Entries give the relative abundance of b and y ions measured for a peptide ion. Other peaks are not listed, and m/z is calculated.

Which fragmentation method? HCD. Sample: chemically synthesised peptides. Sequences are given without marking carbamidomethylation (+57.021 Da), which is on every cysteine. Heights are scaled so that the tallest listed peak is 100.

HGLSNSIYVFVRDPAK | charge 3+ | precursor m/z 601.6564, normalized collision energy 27
-----
147.113 [12] (y1)
195.088 [8] (b2)
218.150 [4] (y2)
298.643 [2] (b6(2+))
308.172 [3] (b3)
315.203 [50] (y3)
355.185 [3] (b7(2+))
416.737 [3] (y7(2+))
436.717 [3] (b8(2+))
466.272 [3] (y8(2+))
486.251 [2] (b9(2+))
509.247 [2] (b5)
547.803 [7] (y9(2+))
586.331 [3] (y5)
596.279 [14] (b6)
647.861 [1] (y11(2+))
685.399 [6] (y6)
687.370 [4] (b12(2+))
704.883 [1] (y12(2+))
709.363 [13] (b7)
744.883 [100] (b13(2+))
748.399 [7] (y13(2+))
793.410 [2] (b14(2+))
804.941 [8] (y14(2+))
828.928 [17] (b15(2+))
832.468 [17] (y7)
833.452 [23] (y15(2+))
872.426 [9] (b8)
931.536 [10] (y8)
971.495 [3] (b9)
1094.599 [10] (y9)
1294.715 [2] (y11)
-----

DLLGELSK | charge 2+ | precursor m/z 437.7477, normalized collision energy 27
-----
147.113 [2] (y1)
229.118 [40] (b2)
234.145 [11] (y2)
323.692 [5] (y6(2+))
342.202 [2] (b3)
347.229 [9] (y3)
380.234 [1] (y7(2+))
399.224 [1] (b4)
476.271 [4] (y4)
528.266 [1] (b5)
533.293 [65] (y5)
646.377 [100] (y6)
759.461 [1] (y7)
-----

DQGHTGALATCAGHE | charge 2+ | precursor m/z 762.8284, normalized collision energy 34
-----
148.060 [11] (y1)
244.093 [20] (b2)
285.119 [100] (y2)
301.114 [6] (b3)
342.141 [66] (y3)
413.178 [36] (y4)
438.173 [52] (b4)
539.221 [37] (b5)
544.245 [4] (y11(2+))
573.209 [33] (y5)
596.242 [14] (b6)
612.775 [24] (y12(2+))
641.286 [12] (y13(2+))
667.279 [37] (b7)
674.256 [41] (y6)
689.302 [12] (b14(2+))
705.315 [14] (y14(2+))
745.293 [44] (y7)
780.363 [24] (b8)
851.401 [15] (b9)
858.377 [24] (y8)
929.415 [15] (y9)
952.448 [8] (b10)
986.436 [42] (y10)
1087.484 [42] (y11)
1183.516 [6] (b12)
1224.543 [6] (y12)
1240.537 [15] (b13)
1281.564 [6] (y13)
-----

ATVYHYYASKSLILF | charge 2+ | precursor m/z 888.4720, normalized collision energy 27
-----
166.086 [18] (y1)
279.170 [38] (y2)
572.283 [33] (b5)
671.364 [32] (y11(2+))
692.848 [62] (b12(2+))
749.390 [100] (b13(2+))
752.895 [13] (y12(2+))
805.932 [86] (b14(2+))
878.535 [15] (y8)
898.409 [20] (b7)
969.446 [45] (b8)
1041.598 [18] (y9)
1056.479 [39] (b9)
1184.573 [20] (b10)
1204.661 [26] (y10)
1341.720 [21] (y11)
1497.774 [16] (b13)
-----

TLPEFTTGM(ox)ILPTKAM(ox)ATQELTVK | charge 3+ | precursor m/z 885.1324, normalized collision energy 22
-----
147.113 [4] (y1)
215.139 [39] (b2)
588.303 [5] (b5)
717.387 [29] (y13(2+))
773.929 [11] (y14(2+))
932.500 [16] (y17(2+))
983.023 [12] (y18(2+))
1033.547 [28] (y19(2+))
1107.081 [15] (y20(2+))
1107.571 [31] (y10)
1220.129 [68] (y22(2+))
1220.623 [100] (b11)
-----

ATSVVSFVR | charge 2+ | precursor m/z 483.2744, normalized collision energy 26
-----
173.092 [28] (b2)
175.119 [3] (y1)
260.124 [3] (b3)
274.187 [2] (y2)
304.182 [4] (y5(2+))
353.716 [1] (y6(2+))
359.193 [8] (b4)
397.232 [3] (y7(2+))
421.256 [9] (y3)
447.756 [4] (y8(2+))
458.261 [2] (b5)
508.288 [59] (y4)
545.293 [1] (b6)
607.356 [100] (y5)
706.425 [26] (y6)
793.457 [90] (y7)
894.504 [2] (y8)
-----